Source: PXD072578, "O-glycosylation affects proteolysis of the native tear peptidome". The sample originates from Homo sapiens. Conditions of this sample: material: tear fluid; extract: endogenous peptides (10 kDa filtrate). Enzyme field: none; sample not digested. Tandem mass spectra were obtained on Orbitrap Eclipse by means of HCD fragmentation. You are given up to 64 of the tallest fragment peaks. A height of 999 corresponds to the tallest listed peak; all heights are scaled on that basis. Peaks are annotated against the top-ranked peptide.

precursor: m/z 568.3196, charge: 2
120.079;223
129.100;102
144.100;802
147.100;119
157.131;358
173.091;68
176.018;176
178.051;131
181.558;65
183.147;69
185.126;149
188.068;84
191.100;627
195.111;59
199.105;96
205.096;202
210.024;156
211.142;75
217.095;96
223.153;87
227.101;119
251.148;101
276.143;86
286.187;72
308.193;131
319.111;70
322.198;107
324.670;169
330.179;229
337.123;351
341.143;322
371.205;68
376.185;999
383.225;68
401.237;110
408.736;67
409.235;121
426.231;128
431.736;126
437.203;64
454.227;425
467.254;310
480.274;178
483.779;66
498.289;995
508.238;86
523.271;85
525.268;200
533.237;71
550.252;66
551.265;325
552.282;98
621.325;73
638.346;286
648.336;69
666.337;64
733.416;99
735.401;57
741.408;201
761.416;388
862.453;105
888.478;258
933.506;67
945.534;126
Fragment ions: 191.100 -> y2, 401.237 -> y4, 498.289 -> y5, 185.126 -> b2, 525.268 -> b5, 638.346 -> b6, 735.401 -> b7, 945.534 -> b9, 173.091 -> y2-H2O, 383.225 -> y4-H2O, 480.274 -> y5-H2O, 933.506 -> y9-H2O, 508.238 -> b5-NH3, 621.325 -> b6-NH3, 157.131 -> a2, 308.193 -> internal LPP, 341.143 -> internal PEN, 454.227 -> internal IPEN
Suggested sequence: AIPENLPPLTA
Est. probability: 0.99
PTMs: none
Share of listed intensity explained: 36%
Bonds covered: 5 of 10
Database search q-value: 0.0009
Species: Bos taurus
Order taken from the database: A1-I2, P3-N5, P8-L9, T10-A11